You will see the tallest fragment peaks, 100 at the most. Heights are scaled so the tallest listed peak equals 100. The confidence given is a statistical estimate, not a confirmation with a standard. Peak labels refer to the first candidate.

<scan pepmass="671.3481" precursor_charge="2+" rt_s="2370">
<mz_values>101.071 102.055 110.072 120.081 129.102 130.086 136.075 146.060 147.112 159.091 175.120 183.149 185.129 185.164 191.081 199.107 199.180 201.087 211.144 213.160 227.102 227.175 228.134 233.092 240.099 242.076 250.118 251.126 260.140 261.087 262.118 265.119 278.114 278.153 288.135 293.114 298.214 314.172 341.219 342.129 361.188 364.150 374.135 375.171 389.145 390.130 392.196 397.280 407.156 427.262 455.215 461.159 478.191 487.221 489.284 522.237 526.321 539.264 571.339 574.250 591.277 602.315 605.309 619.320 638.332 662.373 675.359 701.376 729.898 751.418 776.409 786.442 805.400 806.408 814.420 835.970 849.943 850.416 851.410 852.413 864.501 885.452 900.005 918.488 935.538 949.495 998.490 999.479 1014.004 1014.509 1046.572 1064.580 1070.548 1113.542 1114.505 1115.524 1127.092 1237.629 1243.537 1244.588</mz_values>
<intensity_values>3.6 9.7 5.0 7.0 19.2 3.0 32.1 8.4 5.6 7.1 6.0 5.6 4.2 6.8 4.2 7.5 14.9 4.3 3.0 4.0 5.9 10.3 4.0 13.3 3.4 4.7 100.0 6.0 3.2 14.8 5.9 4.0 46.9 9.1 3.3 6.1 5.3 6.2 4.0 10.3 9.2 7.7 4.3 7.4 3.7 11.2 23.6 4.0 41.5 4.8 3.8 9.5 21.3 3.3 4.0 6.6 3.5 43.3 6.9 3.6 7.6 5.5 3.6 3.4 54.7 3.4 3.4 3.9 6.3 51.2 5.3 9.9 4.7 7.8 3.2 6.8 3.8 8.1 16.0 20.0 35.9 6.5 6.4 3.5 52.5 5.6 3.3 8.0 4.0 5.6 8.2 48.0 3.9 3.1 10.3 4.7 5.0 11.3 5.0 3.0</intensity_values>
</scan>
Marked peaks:
- imm. E, 102.055
- imm. F, 120.081
- y1-H2O, 129.102
- y1-NH3, 130.086
- imm. Y, 136.075
- y1, 147.112
- AL internal, 185.129
- IV-CO internal, 185.164
- LI-CO internal, 199.180
- EA internal, 201.087
- IV internal, 213.160
- LI internal, 227.175
- a2, 250.118
- y2-H2O, 260.140
- b2-NH3, 261.087
- FN internal, 262.118
- YE-CO internal, 265.119
- b2, 278.114
- y2, 278.153
- YE internal, 293.114
- ALI internal, 298.214
- EAL internal, 314.172
- VFN internal, 361.188
- YEA internal, 364.150
- y3-NH3, 375.171
- b3-H2O, 389.145
- b3-NH3, 390.130
- y3, 392.196
- ALIV internal, 397.280
- b3, 407.156
- b4, 478.191
- y4-NH3, 522.237
- y4, 539.264
- b5-NH3, 574.250
- b5, 591.277
- y5, 638.332
- y6, 751.418
- y7, 864.501
- y8, 935.538
- y9-H2O, 1046.572
- y9, 1064.580
Sequence: NYEALIVFNMK
Certainty: 0.99
Also possible: none close
Elemental formula: C62H96N14O17S; Mass error: +1.3 ppm; Intensity explained: 69%; Bond coverage: 9 of 10; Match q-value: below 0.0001; Protein's organism: Akkermansia muciniphila; Observed mass: 1340.682 Da; Order not fixed by the main ion series: N1-Y2

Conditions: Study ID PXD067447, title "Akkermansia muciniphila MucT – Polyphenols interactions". The material is from Akkermansia muciniphila ATCC BAA-835. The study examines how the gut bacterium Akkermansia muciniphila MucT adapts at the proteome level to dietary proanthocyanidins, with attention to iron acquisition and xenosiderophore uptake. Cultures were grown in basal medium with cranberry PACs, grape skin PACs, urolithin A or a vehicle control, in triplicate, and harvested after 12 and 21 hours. Recorded for this sample: strain: MucT (ATCC BAA-835); material: cells; medium: basal medium; treatment: vehicle control; time: 21 h. The protease used was trypsin. Spectra were acquired by HCD fragmentation; the instrument was Orbitrap Exploris 480.